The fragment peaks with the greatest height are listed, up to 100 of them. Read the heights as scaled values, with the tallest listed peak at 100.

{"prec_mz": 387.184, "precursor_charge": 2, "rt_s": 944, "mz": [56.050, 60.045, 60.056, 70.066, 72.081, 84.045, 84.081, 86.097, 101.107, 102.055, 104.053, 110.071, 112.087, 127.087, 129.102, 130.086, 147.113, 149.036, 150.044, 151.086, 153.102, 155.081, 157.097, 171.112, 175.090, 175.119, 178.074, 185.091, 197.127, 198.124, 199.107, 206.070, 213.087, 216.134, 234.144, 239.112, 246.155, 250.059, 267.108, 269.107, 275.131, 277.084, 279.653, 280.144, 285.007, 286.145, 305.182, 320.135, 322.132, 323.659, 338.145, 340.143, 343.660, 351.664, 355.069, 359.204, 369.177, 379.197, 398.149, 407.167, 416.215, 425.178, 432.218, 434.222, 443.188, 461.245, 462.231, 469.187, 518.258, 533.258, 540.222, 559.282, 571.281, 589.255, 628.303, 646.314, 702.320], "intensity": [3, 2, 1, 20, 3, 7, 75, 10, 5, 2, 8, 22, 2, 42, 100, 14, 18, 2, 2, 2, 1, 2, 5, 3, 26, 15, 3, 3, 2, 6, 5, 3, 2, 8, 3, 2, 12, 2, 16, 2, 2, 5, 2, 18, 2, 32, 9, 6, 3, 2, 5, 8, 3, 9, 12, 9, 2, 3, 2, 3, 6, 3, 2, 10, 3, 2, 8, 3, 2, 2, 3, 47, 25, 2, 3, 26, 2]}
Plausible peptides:
* AMHEASK [0.99]
Intensity explained: 56%
Bond coverage: 6 of 6
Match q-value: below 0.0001
Peak identities: 129.10 (y1-18) | 84.08 (imm. K-17) | 286.15 (y5(2+)) | 175.09 (a2) | 571.28 (y5) | 110.07 (imm. H) | 147.11 (y1) | 130.09 (y1-17) | 434.22 (y4) | 305.18 (y3) | 351.66 (y6(2+)) | 216.13 (y2-18) | 340.14 (b3) | 104.05 (imm. M) | 84.05 (imm. E-18) | 320.14 (internal HEA-18) | 416.22 (y4-18) | 101.11 (imm. K) | 338.15 (internal HEA) | 234.14 (y2) | 425.18 (internal HEAS) | 469.19 (b4) | 322.13 (b3-18) | 540.22 (b5) | 102.06 (imm. E) | 702.32 (y6) | 60.05 (imm. S) | 398.15 (internal MHE)

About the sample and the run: The study covers Macaca mulatta and Rattus norvegicus. Experimental condition: material: dorsolateral prefrontal cortex; time: 25.3 years of age; age group: aged; extract: heat-stable fraction, total lysate (unenriched). Enzyme: trypsin. The mass spectrometer was Q Exactive.